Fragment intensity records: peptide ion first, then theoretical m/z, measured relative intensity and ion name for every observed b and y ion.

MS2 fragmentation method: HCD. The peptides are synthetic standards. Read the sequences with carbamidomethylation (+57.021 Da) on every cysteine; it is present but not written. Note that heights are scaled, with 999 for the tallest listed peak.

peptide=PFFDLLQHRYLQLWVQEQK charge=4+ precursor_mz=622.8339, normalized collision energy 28
147.113 198 y1
245.128 224 b2
275.171 151 y2
392.197 57 b3
404.214 76 y3
409.214 192 y6^2
507.224 168 b4
520.277 973 b12^3
532.273 487 y4
543.295 48 y12^3
557.972 316 b13^3
619.998 341 b14^3
623.676 433 y14^3
631.341 978 y5
659.341 87 b10^2
661.371 197 y15^3
695.707 69 b16^3
715.883 110 b11^2
733.392 107 b6
745.909 65 y11^2
748.736 371 y17^3
779.912 993 b12^2
781.408 78 b18^3
797.758 344 y18^3
814.439 255 y12^2
817.420 587 y6
836.454 999 b13^2
878.468 347 y13^2
929.494 239 b14^2
930.504 393 y7
979.028 83 b15^2

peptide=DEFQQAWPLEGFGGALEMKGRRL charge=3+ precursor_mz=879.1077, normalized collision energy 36
132.102 10 y1
245.077 948 b2
288.203 59 y2
380.734 23 y6^2
392.145 234 b3
444.304 14 y3
501.326 27 y4
501.797 6 y8^2
520.204 121 b4
565.827 19 y10^2
594.338 41 y11^2
648.262 66 b5
667.872 20 y12^2
696.382 304 y13^2
719.299 106 b6
760.461 65 y6
760.904 87 y14^2
817.446 64 y15^2
865.972 999 y16^2
905.379 17 b7
959.012 318 y17^2
994.530 221 y18^2
1058.560 140 y19^2
1122.589 36 y20^2
1187.668 16 y11

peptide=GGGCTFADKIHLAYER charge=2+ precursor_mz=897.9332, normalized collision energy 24
175.119 397 y1
304.162 68 y2
467.225 236 y3
538.262 422 y4
580.218 92 b6
651.346 245 y5
681.862 245 y11^2
732.386 254 y12^2
766.282 340 b8
788.405 999 y6
812.401 166 y13^2
840.912 310 y14^2
894.377 266 b9
901.489 376 y7
1007.461 575 b10
1029.584 653 y8
1144.611 399 y9
1215.648 436 y10
1257.604 90 b12
1328.642 87 b13
1362.716 72 y11

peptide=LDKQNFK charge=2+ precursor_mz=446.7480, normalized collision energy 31
147.113 999 y1
294.181 443 y2
332.692 239 y5^2
408.224 328 y3
536.283 430 y4
664.378 68 y5
746.383 90 b6
779.405 43 y6

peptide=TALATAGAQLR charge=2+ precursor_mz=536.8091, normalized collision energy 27
173.092 789 b2
175.119 150 y1
286.176 766 b3
288.203 60 y2
357.213 270 b4
358.706 105 y7^2
416.262 54 y3
450.767 155 y9^2
458.261 99 b5
487.299 79 y4
529.298 110 b6
544.320 834 y5
586.320 43 b7
615.357 582 y6
716.405 999 y7
787.442 830 y8
900.526 272 y9

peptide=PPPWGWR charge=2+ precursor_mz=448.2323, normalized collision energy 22
175.119 18 y1
195.113 89 b2
351.180 246 y5^2
399.706 999 y6^2
418.220 26 y3
604.299 34 y4
701.352 380 y5
798.405 155 y6